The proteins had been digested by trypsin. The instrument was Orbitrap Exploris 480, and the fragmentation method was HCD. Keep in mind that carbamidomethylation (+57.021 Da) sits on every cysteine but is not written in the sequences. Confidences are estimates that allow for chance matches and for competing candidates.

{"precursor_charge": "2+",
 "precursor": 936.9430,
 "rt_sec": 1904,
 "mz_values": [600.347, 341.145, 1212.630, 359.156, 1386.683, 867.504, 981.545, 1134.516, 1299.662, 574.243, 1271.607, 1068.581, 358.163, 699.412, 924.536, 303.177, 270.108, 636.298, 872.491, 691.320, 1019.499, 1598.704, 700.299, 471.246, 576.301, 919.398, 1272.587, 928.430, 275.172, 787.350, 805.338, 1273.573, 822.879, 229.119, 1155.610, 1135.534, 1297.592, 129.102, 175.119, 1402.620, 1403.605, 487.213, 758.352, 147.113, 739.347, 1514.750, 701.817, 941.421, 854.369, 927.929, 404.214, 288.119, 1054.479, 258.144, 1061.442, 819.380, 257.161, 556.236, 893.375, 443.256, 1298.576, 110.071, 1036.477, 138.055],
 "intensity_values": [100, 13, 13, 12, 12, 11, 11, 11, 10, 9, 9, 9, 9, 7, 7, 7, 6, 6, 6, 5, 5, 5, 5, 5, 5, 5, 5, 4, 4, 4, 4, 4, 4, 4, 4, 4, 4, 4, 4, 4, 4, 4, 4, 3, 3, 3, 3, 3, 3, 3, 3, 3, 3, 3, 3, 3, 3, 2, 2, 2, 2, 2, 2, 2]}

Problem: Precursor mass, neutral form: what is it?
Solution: 1871.871 Da, obtained as 2 × (m/z − 1.00728).

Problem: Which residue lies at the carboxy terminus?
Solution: Lysine, symbol K.

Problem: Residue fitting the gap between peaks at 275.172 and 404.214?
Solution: For a gap of 129.042, the match is glutamate (E), with residue mass 129.043.

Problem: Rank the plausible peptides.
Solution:
1) IDEIMHDSIQDTAEQK [0.90]

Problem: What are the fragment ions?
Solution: 110.07 immonium H, 129.10 y1-H2O+, 147.11 y1+, 229.12 b2+, 257.16 y2-H2O+, 258.14 y2-NH3+, 270.11 internal-DTA-H2O, 275.17 y2+, 288.12 internal-DTA, 358.16 b3+, 404.21 y3+, 471.25 b4+, 576.30 y5+, 636.30 y11++, 691.32 y6+, 701.82 y12++, 739.35 b6+, 758.35 y13++, 819.38 y7+, 822.88 y14++, 854.37 b7+, 927.93 p-H2O++, 928.43 p-NH3++, 941.42 b8+, 1019.50 y9+, 1036.48 b9-H2O+, 1054.48 b9+, 1134.52 y10+, 1271.61 y11+, 1297.59 b11+, 1402.62 y12+, 1598.70 b14+

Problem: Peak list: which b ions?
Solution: b2, b3, b4, b6, b7, b8, b9, b11 and b14.

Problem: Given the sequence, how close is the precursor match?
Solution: The calculated value is m/z 936.9358, and the resulting error is +7.7 ppm.

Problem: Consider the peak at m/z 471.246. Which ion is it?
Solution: What appears at m/z 471.246 is b4+, namely the first 4 residues (IDEI), charge 1+.